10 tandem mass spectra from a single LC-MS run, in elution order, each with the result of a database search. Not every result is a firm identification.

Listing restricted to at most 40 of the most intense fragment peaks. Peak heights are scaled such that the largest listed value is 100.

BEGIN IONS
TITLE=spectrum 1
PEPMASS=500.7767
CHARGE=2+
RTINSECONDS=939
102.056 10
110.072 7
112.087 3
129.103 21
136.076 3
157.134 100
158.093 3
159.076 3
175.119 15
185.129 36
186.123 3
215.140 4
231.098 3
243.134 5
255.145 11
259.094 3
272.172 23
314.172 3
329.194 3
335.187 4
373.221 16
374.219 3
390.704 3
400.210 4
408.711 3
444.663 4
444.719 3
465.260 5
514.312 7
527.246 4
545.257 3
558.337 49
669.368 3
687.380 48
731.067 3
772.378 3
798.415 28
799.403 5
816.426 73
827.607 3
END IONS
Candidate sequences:
1. ALEEGKTPR, 99%
Mods: none
Fragment ions: 175.12 [y1], 272.17 [y2], 373.22 [y3], 558.34 [y5], 687.38 [y6], 816.43 [y7], 408.71 [y7++], 465.26 [y8++], 185.13 [b2], 314.17 [b3], 158.09 [y1-NH3], 255.15 [y2-NH3], 669.37 [y6-H2O], 335.19 [y6-H2O++], 798.42 [y7-H2O], 799.40 [y7-NH3], 157.13 [a2], 186.12 [internal GK], 215.14 [internal LE-CO], 231.10 [internal EE-CO], 243.13 [internal LE], 259.09 [internal EE], 102.06 [Imm-E], 112.09 [Imm-R-NH3]

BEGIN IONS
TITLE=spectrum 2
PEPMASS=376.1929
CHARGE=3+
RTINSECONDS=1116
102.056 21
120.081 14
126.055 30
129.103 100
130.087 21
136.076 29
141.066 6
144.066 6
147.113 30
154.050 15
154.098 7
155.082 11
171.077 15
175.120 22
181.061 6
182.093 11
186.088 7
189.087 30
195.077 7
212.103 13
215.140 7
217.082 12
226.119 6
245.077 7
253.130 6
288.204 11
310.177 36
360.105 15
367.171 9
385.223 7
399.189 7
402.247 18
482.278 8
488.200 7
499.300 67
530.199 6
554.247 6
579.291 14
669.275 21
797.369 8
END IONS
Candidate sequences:
1. QAANENPNIR, 90%
Mods: none
Fragment ions: 175.12 [y1], 288.20 [y2], 402.25 [y3], 499.30 [y4], 385.22 [y3-NH3], 482.28 [y4-NH3], 182.09 [b2-H2O], 253.13 [b3-H2O], 367.17 [b4-H2O], 102.06 [Imm-E]

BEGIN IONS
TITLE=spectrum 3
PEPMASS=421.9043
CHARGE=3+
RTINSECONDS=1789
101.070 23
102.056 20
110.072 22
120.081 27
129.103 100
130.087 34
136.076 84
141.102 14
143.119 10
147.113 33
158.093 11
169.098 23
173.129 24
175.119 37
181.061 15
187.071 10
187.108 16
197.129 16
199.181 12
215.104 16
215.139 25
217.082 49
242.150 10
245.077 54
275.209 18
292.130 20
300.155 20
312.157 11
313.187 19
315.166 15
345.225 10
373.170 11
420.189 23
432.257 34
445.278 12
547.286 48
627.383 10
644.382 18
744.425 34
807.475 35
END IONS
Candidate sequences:
1. LEFTLIDSLGR, 90%
Mods: none
Fragment ions: 175.12 [y1], 345.23 [y3], 432.26 [y4], 547.29 [y5], 158.09 [y1-NH3], 215.14 [a2], 102.06 [Imm-E], 120.08 [Imm-F]

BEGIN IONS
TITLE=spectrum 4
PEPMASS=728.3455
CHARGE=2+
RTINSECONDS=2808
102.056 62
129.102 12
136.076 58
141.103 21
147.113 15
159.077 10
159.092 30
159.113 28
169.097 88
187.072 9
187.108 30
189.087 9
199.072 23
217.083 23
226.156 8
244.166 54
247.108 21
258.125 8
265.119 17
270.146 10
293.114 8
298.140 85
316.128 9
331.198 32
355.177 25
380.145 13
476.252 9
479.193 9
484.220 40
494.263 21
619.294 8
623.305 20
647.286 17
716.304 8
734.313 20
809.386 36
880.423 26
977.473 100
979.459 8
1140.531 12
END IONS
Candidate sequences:
1. VSEYPAWEYSPK, 99%
Mods: none
Fragment ions: 147.11 [y1], 244.17 [y2], 331.20 [y3], 494.26 [y4], 623.31 [y5], 809.39 [y6], 880.42 [y7], 977.47 [y8], 1140.53 [y9], 187.11 [b2], 129.10 [y1-H2O], 226.16 [y2-H2O], 476.25 [y4-H2O], 169.10 [b2-H2O], 298.14 [b3-H2O], 159.11 [a2], 189.09 [internal SE-CO], 199.07 [internal SE-H2O], 217.08 [internal SE], 258.13 [internal AW], 265.12 [internal EY-CO], 293.11 [internal EY], 316.13 [internal WE], 355.18 [internal PAW], 380.15 [internal SEY], 479.19 [internal WEY], 484.22 [internal PAWE], 647.29 [internal PAWEY], 734.31 [internal PAWEYS], 102.06 [Imm-E], 136.08 [Imm-Y], 159.09 [Imm-W]

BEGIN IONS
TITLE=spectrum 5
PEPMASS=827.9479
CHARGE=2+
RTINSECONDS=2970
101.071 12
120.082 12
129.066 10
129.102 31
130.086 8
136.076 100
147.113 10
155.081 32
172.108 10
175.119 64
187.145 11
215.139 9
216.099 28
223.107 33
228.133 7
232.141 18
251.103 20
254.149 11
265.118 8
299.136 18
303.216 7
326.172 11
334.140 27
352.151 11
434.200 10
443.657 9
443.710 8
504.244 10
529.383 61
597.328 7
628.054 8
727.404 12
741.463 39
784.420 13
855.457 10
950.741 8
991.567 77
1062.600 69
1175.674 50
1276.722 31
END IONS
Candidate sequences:
1. GASYTLAYSPDLLKR, 99%
Mods: none
Fragment ions: 175.12 [y1], 303.22 [y2], 529.38 [y4], 741.46 [y6], 991.57 [y8], 1062.60 [y9], 1175.67 [y10], 1276.72 [y11], 129.07 [b2], 216.10 [b3], 101.07 [a2], 187.15 [internal TL-CO], 215.14 [internal TL], 223.11 [internal SY-CO], 251.10 [internal SY], 265.12 [internal YT], 326.17 [internal PDL], 334.14 [internal SYT-H2O], 352.15 [internal SYT], 136.08 [Imm-Y]

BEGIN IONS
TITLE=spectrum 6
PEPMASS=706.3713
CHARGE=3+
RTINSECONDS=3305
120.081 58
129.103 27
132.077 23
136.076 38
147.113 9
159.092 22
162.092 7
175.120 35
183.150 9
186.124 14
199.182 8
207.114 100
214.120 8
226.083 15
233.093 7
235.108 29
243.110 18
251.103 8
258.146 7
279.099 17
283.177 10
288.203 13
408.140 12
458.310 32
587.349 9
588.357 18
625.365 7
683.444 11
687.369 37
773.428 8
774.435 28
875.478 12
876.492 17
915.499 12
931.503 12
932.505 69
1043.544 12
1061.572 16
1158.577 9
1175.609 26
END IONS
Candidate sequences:
1. YDEWPGKTQIVIPLSDQK, 60%
Fragment ions: 147.11 [y1], 687.37 [y6], 279.10 [b2], 408.14 [b3], 129.10 [y1-H2O], 258.15 [y2-NH3], 251.10 [a2], 136.08 [Imm-Y], 159.09 [Imm-W]

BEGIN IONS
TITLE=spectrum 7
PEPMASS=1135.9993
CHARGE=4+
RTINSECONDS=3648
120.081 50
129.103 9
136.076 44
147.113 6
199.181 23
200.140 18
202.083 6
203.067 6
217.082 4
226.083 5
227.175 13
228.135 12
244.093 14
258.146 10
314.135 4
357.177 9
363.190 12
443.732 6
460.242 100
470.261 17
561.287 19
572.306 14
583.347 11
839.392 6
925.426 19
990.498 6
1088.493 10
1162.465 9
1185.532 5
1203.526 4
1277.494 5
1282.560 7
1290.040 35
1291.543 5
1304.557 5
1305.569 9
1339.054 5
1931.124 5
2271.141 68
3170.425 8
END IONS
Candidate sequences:
1. IIENLQDGDEGFSDSNIDPYQDREDEEITDYSNYTPSEK, 90%
Mods: none
Fragment ions: 147.11 [y1], 363.19 [y3], 460.24 [y4], 561.29 [y5], 925.43 [y8], 1088.49 [y9], 1203.53 [y10], 1304.56 [y11], 1290.04 [y21++], 227.18 [b2], 470.26 [b4], 583.35 [b5], 129.10 [y1-H2O], 258.15 [y2-H2O], 1339.05 [y22-NH3++], 199.18 [a2], 200.14 [internal NL-CO], 202.08 [internal SN], 203.07 [internal SD], 217.08 [internal TD], 226.08 [internal EN-H2O], 228.14 [internal NL], 244.09 [internal EN], 314.14 [internal PSE], 357.18 [internal IEN], 120.08 [Imm-F], 136.08 [Imm-Y]

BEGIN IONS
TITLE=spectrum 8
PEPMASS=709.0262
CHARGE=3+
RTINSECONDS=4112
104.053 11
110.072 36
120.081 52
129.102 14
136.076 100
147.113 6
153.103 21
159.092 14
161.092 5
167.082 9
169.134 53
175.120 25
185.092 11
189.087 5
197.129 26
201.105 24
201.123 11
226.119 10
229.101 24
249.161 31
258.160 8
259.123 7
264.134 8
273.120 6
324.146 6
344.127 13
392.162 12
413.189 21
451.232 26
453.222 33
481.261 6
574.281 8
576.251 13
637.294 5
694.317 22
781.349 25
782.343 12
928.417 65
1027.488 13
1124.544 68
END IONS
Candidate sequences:
1. TSTGNIAGVSIPVFSGADFER, 99%
Mods: none
Fragment ions: 175.12 [y1], 451.23 [y3], 226.12 [y3++], 637.29 [y5], 694.32 [y6], 781.35 [y7], 928.42 [y8], 1027.49 [y9], 1124.54 [y10], 189.09 [b2], 574.28 [b6], 161.09 [a2], 273.12 [internal TGN], 120.08 [Imm-F]

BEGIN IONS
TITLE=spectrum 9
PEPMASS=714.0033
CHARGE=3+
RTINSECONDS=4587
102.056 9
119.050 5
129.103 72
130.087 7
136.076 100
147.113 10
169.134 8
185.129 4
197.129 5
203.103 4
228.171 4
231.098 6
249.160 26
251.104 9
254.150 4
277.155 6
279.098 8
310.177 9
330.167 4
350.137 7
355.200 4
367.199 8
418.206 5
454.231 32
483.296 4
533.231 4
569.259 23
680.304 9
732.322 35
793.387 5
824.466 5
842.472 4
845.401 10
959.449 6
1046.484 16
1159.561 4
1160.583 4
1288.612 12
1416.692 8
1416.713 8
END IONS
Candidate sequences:
1. TDIAIALDC[Carbamidomethyl]ASSELFDEGGR, 90%
Mods: carbamidomethylation on C9
Fragment ions: 418.21 [y4], 533.23 [y5], 680.30 [y6], 793.39 [y7], 330.17 [b3], 102.06 [Imm-E]
Apparently also in the isolation window: YLKPVGTTEADYVKEISNLYDSGYK [z=4] - 147.11 [y1], 277.16 [b2], 310.18 [y2], 367.20 [y3], 454.23 [y4], 569.26 [y5], 732.32 [y6], 959.45 [y8], 1046.48 [y9], 1159.56 [y10], 1288.61 [y11], 1416.71 [y12]

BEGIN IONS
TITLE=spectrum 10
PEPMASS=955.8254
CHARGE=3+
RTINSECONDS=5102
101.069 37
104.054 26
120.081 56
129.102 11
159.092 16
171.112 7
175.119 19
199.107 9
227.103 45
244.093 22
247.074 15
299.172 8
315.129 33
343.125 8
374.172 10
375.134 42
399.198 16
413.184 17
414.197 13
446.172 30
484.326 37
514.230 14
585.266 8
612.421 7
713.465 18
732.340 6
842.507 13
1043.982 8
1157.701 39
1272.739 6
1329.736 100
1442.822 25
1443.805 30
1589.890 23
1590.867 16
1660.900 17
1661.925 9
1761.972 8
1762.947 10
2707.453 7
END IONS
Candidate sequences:
1. MDQAVFPEWTAFLGDTTIETKPVLR, 99%
Mods: none
Fragment ions: 175.12 [y1], 484.33 [y4], 612.42 [y5], 713.47 [y6], 842.51 [y7], 1157.70 [y10], 1329.74 [y12], 1442.82 [y13], 1589.89 [y14], 1660.90 [y15], 1761.97 [y16], 247.07 [b2], 375.13 [b3], 446.17 [b4], 171.11 [internal AV], 199.11 [internal PE-CO], 227.10 [internal PE], 244.09 [internal DQ], 299.17 [internal QAV], 315.13 [internal DQA], 374.17 [internal FPE], 413.18 [internal PEW], 414.20 [internal DQAV], 514.23 [internal PEWT], 585.27 [internal PEWTA], 732.34 [internal PEWTAF], 104.05 [Imm-M], 120.08 [Imm-F], 159.09 [Imm-W]

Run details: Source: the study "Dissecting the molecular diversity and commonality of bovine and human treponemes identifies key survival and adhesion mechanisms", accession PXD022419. Recorded for this sample: material: cell pellet. The sample was digested using trypsin. For these measurements the instrument was Q Exactive.